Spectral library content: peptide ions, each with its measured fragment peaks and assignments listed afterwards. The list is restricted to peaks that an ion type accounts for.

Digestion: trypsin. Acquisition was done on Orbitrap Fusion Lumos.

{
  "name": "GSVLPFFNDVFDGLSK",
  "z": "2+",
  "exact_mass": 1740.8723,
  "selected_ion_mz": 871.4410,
  "m_z": [147.113, 216.134, 226.118, 234.145, 244.130, 286.141, 404.249, 476.215, 519.282, 621.268, 666.346, 693.339, 720.332, 765.417, 880.439, 994.482, 1141.558, 1288.625, 1385.673],
  "rel_int": [18, 6, 100, 13, 29, 7, 17, 7, 10, 15, 18, 7, 6, 8, 12, 19, 23, 9, 32],
  "ann": ["y1+", "a3+", "b3-H2O+", "y2+", "b3+", "internal DGL", "y4+", "internal FNDV", "y5+", "internal PFFND", "y6+", "y12++", "internal PFFNDV", "y7+", "y8+", "y9+", "y10+", "y11+", "y12+"]
}
Match confidence: 99%

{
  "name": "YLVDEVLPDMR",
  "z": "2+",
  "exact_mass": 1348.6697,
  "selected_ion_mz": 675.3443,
  "m_z": [136.075, 175.119, 183.148, 185.164, 187.107, 201.123, 211.143, 213.159, 215.102, 229.118, 249.159, 277.154, 306.159, 344.145, 501.212, 518.239, 631.322, 730.390, 859.433, 974.460, 1073.527],
  "rel_int": [100, 34, 9, 14, 11, 16, 9, 10, 9, 10, 80, 51, 68, 17, 11, 35, 33, 29, 33, 79, 79],
  "ann": ["imm. Y", "y1+", "internal LP-CO", "internal LV-CO", "internal VD-CO", "internal EV-CO", "internal LP", "internal LV", "internal VD", "internal EV", "a2+", "b2+", "y2+", "internal VDE", "y4-NH3+", "y4+", "y5+", "y6+", "y7+", "y8+", "y9+"]
}
Match confidence: 99%

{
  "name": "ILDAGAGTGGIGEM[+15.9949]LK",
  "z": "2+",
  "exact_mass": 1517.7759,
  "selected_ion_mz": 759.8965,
  "m_z": [129.102, 130.086, 147.113, 199.180, 227.175, 228.134, 244.093, 300.156, 315.131, 342.203, 357.177, 407.233, 529.297, 593.299, 756.428, 763.403, 820.426, 857.472, 914.496, 921.472, 978.493, 1042.555, 1106.553, 1113.592, 1177.587, 1228.624, 1292.621],
  "rel_int": [50, 20, 33, 100, 41, 18, 33, 19, 28, 55, 28, 23, 30, 48, 35, 18, 39, 21, 68, 20, 83, 53, 53, 22, 26, 41, 41],
  "ann": ["y1-H2O+", "y1-NH3+", "y1+", "a2+", "b2+", "internal GGI", "internal DAG", "internal LDA", "internal DAGA", "b3+", "internal LDAG", "y3+", "y5-CH4SO+", "y5+", "y8-CH4SO+", "y7+", "y8+", "y9-CH4SO+", "y10-CH4SO+", "y9+", "y10+", "y12-CH4SO+", "y12+", "y13-CH4SO+", "y13+", "y14-CH4SO+", "y14+"]
}
Match confidence: 99%